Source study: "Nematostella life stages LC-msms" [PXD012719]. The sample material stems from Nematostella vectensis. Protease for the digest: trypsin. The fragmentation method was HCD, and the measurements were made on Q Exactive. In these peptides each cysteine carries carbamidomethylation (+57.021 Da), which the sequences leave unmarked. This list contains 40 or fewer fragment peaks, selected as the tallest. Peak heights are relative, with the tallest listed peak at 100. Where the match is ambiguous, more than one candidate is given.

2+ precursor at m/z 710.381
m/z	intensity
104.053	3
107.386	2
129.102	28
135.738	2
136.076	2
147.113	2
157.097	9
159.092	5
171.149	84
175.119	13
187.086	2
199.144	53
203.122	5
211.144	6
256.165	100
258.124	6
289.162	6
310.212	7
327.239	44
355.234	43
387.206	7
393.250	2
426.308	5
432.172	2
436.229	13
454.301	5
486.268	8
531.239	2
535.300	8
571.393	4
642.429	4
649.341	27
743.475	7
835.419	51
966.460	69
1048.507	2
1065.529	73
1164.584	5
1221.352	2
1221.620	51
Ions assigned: {"Imm-M": 104.053, "VG-CO internal": 129.102, "VG internal": 157.097, "Imm-W": 159.092, "a2": 171.149, "y1": 175.119, "b2": 199.144, "b3": 256.165, "y2": 289.162, "a4": 327.239, "b4": 355.234, "GVVM internal": 387.206, "a5": 426.308, "MWN internal": 432.172, "y3": 436.229, "b5": 454.301, "VMWN internal": 531.239, "y4": 535.300, "y5": 649.341, "y6": 835.419, "y7": 966.460, "y8-NH3": 1048.507, "y8": 1065.529, "y10": 1221.620}
Top candidate: VVGVVMWNVFNR, very strong, 99%
Molecular formula: C66H102N18O15S
Monoisotopic mass: 1418.7493 Da
Cleavages seen: 10 of 11
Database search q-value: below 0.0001
From protein: Apoptosis-inducing factor 1, mitochondrial (NEMVEDRAFT_v1g79630, A7RFR9)
Location: 460-471
Taxon: Nematostella vectensis
Neutral mass: 1418.747 Da